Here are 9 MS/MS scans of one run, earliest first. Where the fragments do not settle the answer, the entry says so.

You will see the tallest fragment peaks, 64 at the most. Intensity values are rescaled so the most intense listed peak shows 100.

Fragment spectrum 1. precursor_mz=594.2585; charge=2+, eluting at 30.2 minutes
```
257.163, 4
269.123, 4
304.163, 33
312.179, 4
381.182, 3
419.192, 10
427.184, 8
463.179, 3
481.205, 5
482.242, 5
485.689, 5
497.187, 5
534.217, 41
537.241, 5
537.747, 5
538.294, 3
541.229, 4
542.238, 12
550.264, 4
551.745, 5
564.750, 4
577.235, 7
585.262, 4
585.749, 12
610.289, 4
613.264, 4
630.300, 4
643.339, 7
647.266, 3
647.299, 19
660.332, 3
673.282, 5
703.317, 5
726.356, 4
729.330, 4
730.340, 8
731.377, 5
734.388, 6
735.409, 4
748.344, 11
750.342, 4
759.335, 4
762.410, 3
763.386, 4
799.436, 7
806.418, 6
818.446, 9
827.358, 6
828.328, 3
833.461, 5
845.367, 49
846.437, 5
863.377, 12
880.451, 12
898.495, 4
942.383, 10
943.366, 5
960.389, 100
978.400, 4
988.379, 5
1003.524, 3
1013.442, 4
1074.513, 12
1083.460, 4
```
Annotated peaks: 304.163 y2, 419.192 y3, 427.184 internal LDD[Dehydrated]T, 534.217 y4, 537.241 y9++, 537.747 y9++ isotope, 541.229 b5, 585.262 precursor-H2O++, 585.749 precursor-NH3++, 647.299 y5, 730.340 y6-H2O, 748.344 y6, 827.358 y7-H2O, 828.328 y7-NH3, 845.367 y7, 942.383 y8-H2O, 943.366 y8-NH3, 960.389 y8
Candidate peptides:
- NLDD[Dehydrated]TIDDER, low, 45%
- NLDDT[Dehydrated]IDDER, low, 45%

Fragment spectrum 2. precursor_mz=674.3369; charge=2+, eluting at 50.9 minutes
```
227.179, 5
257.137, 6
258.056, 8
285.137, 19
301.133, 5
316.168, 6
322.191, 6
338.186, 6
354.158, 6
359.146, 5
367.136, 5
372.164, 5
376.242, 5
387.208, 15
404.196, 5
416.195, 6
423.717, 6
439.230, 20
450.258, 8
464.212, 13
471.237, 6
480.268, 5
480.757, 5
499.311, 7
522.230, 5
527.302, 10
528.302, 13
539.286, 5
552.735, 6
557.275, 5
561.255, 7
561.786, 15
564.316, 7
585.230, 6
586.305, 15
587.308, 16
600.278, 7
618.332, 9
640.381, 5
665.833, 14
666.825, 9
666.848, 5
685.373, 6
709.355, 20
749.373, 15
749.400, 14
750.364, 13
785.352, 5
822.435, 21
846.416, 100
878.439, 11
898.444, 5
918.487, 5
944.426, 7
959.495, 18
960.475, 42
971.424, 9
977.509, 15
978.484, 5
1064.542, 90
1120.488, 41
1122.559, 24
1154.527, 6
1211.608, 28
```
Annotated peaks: 227.179 b2, 387.208 b3, 423.717 y6++, 439.230 y3, 586.305 y4, 587.308 y4 isotope, 749.373 y5, 846.416 y6, 960.475 y7, 1120.488 y8, 1154.527 b9-H2O
Candidate peptides:
- LIC[Carbamidomethyl]NPYFYTR selected as M+1, very high, 99%
Bond coverage: 6 of 9
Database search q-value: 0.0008

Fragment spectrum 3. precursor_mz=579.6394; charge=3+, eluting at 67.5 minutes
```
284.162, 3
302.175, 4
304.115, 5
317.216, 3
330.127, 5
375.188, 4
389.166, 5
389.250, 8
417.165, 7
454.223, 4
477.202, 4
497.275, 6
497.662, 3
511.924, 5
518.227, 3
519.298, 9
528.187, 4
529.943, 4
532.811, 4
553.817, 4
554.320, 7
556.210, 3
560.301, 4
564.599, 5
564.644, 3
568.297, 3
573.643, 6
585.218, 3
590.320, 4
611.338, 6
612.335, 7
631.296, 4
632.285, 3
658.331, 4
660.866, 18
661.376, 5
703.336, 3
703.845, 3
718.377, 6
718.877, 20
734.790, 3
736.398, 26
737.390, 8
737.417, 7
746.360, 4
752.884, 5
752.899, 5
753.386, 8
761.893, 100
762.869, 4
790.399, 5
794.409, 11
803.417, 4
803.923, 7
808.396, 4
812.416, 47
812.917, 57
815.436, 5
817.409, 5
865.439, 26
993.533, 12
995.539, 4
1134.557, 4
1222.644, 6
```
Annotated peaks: none made
Candidate peptides: none found

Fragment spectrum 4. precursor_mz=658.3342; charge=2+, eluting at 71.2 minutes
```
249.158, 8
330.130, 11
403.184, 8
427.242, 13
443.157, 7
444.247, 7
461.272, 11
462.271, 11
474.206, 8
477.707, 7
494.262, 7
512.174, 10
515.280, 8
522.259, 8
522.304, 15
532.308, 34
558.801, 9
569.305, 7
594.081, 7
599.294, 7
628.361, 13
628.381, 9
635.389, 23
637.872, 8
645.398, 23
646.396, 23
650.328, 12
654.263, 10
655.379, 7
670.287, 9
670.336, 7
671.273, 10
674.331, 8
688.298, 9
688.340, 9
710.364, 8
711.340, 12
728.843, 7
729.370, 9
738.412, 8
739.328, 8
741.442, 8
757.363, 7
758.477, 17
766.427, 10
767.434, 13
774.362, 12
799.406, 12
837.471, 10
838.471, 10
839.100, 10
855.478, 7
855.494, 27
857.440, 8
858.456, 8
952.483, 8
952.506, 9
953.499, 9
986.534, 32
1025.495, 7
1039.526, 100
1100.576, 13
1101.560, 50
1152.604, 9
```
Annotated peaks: 330.130 b3, 443.157 b4-H2O, 444.247 y4-NH3, 461.272 y4, 515.280 y5-NH3, 532.308 y5, 628.361 y6-NH3, 645.398 y6, 671.273 b6, 758.477 y7, 838.471 y8-NH3, 855.494 y8, 986.534 y9, 1101.560 y10
Candidate peptides:
- DVDMN[Ammonia-loss]LLANVTK, low, 60%
- DVDMNLLAN[Ammonia-loss]VTK, very low, 5%
- none of these, very low, 35%

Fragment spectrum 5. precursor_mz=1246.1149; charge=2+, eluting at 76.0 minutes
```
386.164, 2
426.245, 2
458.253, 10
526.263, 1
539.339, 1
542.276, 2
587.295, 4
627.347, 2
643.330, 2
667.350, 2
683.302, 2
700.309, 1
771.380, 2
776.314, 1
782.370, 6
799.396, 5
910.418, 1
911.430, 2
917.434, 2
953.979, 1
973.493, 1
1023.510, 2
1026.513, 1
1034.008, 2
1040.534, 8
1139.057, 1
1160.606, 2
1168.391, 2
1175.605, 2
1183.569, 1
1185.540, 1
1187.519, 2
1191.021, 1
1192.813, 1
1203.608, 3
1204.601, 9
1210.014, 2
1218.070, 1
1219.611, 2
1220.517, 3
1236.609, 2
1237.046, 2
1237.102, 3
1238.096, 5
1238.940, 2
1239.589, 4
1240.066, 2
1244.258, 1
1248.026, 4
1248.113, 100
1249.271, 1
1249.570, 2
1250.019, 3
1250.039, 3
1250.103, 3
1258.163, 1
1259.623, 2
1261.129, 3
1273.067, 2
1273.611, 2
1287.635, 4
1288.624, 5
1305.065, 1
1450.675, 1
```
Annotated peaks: 458.253 y3, 643.330 y5, 683.302 b7-NH3, 700.309 b7, 771.380 y6, 782.370 b8-NH3, 799.396 b8, 910.418 b9-NH3, 1023.510 b10-NH3, 1040.534 b10, 1175.605 a11, 1203.608 b11, 1204.601 b11 isotope, 1236.609 precursor-H2O++, 1237.102 precursor-NH3++, 1287.635 y11, 1450.675 y12
Candidate peptides:
- GDLN[Deamidated]LADVQIYPGFSQQGQPWR selected as M+1, low, 55%
- none of these, low, 45%

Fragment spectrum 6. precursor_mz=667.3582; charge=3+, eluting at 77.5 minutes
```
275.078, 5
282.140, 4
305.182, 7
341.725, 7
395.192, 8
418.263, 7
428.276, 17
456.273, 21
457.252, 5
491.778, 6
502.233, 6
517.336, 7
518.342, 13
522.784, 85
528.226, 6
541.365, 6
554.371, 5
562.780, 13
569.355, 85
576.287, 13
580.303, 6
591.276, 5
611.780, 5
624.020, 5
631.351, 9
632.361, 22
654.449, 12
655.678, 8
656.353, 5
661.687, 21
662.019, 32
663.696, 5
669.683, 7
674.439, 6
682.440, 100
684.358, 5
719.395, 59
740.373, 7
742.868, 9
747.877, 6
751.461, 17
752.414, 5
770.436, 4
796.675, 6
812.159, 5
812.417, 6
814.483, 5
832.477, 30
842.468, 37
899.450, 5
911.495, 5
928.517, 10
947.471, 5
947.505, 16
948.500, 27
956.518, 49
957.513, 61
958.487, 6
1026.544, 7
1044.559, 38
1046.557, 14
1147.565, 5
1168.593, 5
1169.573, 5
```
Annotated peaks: 275.078 internal C[Carbamidomethyl]N, 305.182 y3, 341.725 b5++, 418.263 y4, 428.276 a3, 456.273 b3, 517.336 y5, 522.784 y10++, 541.365 a4, 569.355 b4, 576.287 b9-NH3++, 632.361 y6, 654.449 a5, 661.687 precursor-NH3+++, 662.019 precursor-NH3+++ isotope, 682.440 b5, 719.395 y7, 832.477 y8, 842.468 b6, 928.517 a7, 947.505 y9, 956.518 b7, 1026.544 y10-H2O, 1044.559 y10, 1168.593 b9
Candidate peptides:
- R[Methyl]WVLLC[Carbamidomethyl]NPDLSDVIASK, high, 85%
- none of these, very low, 15%
Precursor mass error: -1.7 ppm
Bond coverage: 12 of 16
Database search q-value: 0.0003

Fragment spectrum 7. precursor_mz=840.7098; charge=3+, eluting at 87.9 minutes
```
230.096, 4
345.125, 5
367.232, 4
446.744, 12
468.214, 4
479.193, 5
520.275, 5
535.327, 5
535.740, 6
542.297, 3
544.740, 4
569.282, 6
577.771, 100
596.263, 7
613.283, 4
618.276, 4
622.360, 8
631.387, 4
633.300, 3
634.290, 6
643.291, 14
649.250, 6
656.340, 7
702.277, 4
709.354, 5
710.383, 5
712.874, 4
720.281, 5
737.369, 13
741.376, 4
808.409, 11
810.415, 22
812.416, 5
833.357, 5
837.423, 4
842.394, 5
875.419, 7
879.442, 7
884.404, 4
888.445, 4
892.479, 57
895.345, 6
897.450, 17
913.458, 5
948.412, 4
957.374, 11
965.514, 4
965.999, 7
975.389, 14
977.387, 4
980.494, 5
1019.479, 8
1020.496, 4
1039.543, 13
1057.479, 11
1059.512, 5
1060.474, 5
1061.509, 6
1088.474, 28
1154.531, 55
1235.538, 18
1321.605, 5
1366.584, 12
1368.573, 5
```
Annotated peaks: 345.125 internal PC[Carbamidomethyl]S, 479.193 b9-H2O++, 535.327 y5, 535.740 b10-H2O++, 544.740 b10++, 577.771 y11++, 613.283 internal PGEDTI, 618.276 b11++, 622.360 y6, 634.290 y12-H2O++, 643.291 y12++, 810.415 y8, 879.442 y9-H2O, 897.450 y9, 957.374 b9-H2O, 975.389 b9, 1057.479 y10, 1060.474 a10, 1088.474 b10, 1154.531 y11, 1235.538 b11, 1366.584 b12
Candidate peptides:
- C[Pyro-carbamidomethyl]GFKPGEDTIFMPC[Carbamidomethyl]SGMSGAFLK, very low, 35%
- none of these, moderate, 65%

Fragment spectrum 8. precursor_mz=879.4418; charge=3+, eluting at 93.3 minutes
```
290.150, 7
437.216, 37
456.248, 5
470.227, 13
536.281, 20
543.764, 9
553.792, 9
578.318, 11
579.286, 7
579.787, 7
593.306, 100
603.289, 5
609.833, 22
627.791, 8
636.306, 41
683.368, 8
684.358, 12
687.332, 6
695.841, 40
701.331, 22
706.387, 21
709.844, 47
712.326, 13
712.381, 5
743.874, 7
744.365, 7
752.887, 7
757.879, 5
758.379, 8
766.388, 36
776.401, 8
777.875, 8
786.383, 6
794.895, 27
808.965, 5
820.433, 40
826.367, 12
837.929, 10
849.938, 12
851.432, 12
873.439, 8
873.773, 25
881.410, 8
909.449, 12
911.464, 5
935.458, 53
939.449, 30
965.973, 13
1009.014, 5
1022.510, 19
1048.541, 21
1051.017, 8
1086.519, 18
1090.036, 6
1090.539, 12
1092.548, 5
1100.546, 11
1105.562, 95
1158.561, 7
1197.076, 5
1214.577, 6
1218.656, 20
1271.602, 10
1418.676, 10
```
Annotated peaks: none made
Candidate peptides: unidentified

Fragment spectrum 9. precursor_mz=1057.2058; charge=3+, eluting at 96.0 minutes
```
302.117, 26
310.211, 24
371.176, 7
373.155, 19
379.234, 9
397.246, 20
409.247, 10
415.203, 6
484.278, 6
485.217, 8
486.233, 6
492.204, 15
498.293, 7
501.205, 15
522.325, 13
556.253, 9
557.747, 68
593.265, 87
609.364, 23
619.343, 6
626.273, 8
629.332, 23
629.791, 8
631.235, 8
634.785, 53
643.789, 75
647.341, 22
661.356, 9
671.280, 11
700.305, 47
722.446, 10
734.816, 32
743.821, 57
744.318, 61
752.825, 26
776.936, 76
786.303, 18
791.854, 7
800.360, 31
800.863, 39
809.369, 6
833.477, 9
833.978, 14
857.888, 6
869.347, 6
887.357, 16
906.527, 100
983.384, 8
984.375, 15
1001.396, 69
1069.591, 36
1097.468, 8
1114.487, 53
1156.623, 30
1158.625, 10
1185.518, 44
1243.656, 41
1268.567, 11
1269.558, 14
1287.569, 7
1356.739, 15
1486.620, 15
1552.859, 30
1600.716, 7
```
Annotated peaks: 310.211 internal LPV, 373.155 b3, 397.246 internal PVLS, 409.247 y3, 484.278 internal PVLSS, 498.293 internal PSLSL, 522.325 y4, 609.364 y5, 647.341 internal PVLSSY, 661.356 internal PSLSLY, 722.446 y6, 776.936 y14++, 833.477 y15++, 833.978 y15++ isotope, 869.347 b8-NH3, 906.527 y8, 983.384 b9-NH3, 1069.591 y9, 1156.623 y10, 1243.656 y11, 1356.739 y12, 1486.620 b14-NH3, 1552.859 y14
Candidate peptides:
- C[Carbamidomethyl]P[Oxidation]VNANDVNTAVMTLPVLSSYPSLSLYVK selected as M+1, very low, 35%
- C[Carbamidomethyl]PVNANDVN[Deamidated]TAVM[Oxidation]TLPVLSSYPSLSLYVK, very low, 20%
- C[Carbamidomethyl]PVN[Deamidated]ANDVNTAVM[Oxidation]TLPVLSSYPSLSLYVK, very low, 15%
- C[Carbamidomethyl]PVNAN[Deamidated]DVNTAVM[Oxidation]TLPVLSSYPSLSLYVK, very low, 15%
- none of these, very low, 15%

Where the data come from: The sample material stems from Adineta vaga. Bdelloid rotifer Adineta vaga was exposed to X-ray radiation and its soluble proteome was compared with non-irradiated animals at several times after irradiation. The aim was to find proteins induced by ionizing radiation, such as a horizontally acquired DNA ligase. Sample conditions: material: whole animal soluble protein extract. Cleaved with trypsin. Measurements were performed with timsTOF Pro as the instrument.